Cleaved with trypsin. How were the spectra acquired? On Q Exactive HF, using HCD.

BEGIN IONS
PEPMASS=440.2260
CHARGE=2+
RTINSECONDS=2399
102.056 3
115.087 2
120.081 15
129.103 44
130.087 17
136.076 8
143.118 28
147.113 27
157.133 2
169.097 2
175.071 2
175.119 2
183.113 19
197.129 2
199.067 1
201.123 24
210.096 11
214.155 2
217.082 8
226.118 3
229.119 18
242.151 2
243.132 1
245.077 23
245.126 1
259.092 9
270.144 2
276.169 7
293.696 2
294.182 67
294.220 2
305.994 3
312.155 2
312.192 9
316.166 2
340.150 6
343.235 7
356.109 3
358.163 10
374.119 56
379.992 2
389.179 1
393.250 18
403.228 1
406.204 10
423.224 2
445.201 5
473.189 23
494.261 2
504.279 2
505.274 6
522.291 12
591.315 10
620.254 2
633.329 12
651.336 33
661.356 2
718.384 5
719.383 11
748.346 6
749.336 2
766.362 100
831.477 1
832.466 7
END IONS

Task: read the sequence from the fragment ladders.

Taking the precursor at m/z 440.2260 with its charge of 2+, we get a neutral mass of 878.437 Da.

y series from the C-terminal end, starting value H2O + H+ (19.018):
y1 147.113: +128.095 = K
y2 294.182: +147.069 = F
y3 393.250: +99.068 = V
y4 522.291: +129.041 = E
y5 651.336: +129.045 = E
y6 766.362: +115.026 = D
Subtracting the last y ion from MH+: 113.08 = L/I

b series, N-terminal end first, starting from the mass of a proton (1.007):
b2 229.119: +228.112 = a gap, perhaps D + L/I, or E + V, or M + P
b3 358.163: +129.044 = E

Match = IDEEVFK, mass (calc.) = 878.439 Da. The mass differences alone cannot distinguish L from I.

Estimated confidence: very high, 99%
Explained peaks:
  102.06 Imm-E
  120.08 Imm-F
  129.10 y1-H2O+
  130.09 y1-NH3+
  147.11 y1+
  201.12 a2+
  217.08 internal DE-CO
  229.12 b2+
  245.08 internal DE
  259.09 internal EE
  276.17 y2-H2O+
  294.18 y2+
  340.15 b3-H2O+
  356.11 internal DEE-H2O
  358.16 b3+
  374.12 internal DEE
  393.25 y3+
  473.19 internal DEEV
  504.28 y4-H2O+
  522.29 y4+
  633.33 y5-H2O+
  651.34 y5+
  748.35 y6-H2O+
  749.34 y6-NH3+
  766.36 y6+